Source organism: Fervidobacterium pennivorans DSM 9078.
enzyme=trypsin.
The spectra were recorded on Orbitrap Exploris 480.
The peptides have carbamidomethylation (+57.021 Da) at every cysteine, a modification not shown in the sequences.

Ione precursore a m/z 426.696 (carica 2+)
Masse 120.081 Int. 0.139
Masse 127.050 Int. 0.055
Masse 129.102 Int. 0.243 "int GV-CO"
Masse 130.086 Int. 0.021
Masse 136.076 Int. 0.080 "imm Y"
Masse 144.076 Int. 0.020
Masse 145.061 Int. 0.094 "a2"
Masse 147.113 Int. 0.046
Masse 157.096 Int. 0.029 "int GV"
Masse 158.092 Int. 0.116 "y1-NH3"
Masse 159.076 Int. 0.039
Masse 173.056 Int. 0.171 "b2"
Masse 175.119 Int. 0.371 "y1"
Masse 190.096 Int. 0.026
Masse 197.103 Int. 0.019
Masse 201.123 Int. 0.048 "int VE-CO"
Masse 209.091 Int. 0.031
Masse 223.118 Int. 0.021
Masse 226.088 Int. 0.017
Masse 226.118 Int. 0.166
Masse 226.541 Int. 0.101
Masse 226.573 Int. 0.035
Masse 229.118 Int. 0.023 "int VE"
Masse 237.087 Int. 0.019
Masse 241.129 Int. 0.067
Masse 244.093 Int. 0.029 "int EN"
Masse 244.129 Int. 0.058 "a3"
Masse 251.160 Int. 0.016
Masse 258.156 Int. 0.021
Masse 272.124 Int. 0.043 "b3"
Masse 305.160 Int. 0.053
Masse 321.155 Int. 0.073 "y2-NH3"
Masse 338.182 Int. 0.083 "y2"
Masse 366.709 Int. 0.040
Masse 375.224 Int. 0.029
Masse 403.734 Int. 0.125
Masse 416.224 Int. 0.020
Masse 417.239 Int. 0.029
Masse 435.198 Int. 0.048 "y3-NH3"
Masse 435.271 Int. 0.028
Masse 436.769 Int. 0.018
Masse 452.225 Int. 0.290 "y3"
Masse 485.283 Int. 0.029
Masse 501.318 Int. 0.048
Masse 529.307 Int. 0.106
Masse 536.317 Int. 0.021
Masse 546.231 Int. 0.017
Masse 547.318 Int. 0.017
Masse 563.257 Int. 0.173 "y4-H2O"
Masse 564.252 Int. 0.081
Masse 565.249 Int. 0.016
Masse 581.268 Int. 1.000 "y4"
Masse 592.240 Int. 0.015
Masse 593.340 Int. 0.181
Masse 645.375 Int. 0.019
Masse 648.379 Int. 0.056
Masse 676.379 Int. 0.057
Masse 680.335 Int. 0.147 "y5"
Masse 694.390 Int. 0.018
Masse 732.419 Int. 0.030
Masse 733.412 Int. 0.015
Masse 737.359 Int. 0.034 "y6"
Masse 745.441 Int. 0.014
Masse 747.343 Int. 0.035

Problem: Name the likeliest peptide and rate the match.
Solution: DGVENYR 0.99
Likely interfering peptide: TRGTIFR (2+), giving b2 258.156, b4 416.224, y3 435.271, b5 529.307, y4 536.317, y5 593.340, b6 676.379